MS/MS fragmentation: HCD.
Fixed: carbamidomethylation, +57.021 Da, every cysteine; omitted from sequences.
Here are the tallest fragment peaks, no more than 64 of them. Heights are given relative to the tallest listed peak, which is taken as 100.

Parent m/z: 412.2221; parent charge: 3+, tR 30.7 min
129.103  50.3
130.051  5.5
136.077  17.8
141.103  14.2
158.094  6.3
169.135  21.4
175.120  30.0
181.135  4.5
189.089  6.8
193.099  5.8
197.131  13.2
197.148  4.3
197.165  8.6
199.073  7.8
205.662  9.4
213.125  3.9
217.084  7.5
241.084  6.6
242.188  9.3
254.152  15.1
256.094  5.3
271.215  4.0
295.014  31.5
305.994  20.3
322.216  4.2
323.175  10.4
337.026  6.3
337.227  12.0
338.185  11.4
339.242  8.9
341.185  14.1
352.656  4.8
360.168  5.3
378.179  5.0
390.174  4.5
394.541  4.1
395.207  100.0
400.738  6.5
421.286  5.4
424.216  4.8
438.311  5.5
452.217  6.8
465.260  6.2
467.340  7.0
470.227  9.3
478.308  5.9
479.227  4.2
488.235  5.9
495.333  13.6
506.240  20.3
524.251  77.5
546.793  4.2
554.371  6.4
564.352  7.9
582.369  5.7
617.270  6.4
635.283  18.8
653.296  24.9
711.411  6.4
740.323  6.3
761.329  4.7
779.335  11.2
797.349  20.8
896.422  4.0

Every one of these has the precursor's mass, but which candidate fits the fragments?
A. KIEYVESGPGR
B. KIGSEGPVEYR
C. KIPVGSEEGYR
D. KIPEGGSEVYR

C
The b and y ion matches total 2 for A, 3 for B, 14 for C and 5 for D.

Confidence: 99%
Interpreted peaks: y1 175.120, y2 338.185, y3 395.207, y4 524.251, y5 653.296, y6 740.323, y7 797.349, y8 896.422, b2 242.188, b3 339.242, b4 438.311, b5 495.333, b6 582.369, b7 711.411, y1-NH3 158.094, y3-NH3 378.179, y4-H2O 506.240, y5-H2O 635.283, y7-H2O 779.335, y7-H2O^2 390.174, y9-H2O^2 488.235, b3-NH3 322.216, b4-NH3 421.286, b5-NH3 478.308, b6-H2O 564.352, a5 467.340, a6 554.371, int(PV-CO) 169.135, int(SE-CO) 189.089, int(PV) 197.131, int(SE-H2O) 199.073, int(SE) 217.084, int(PVG) 254.152, int(PVGS) 341.185, int(PVGSE) 470.227, imm(Y) 136.077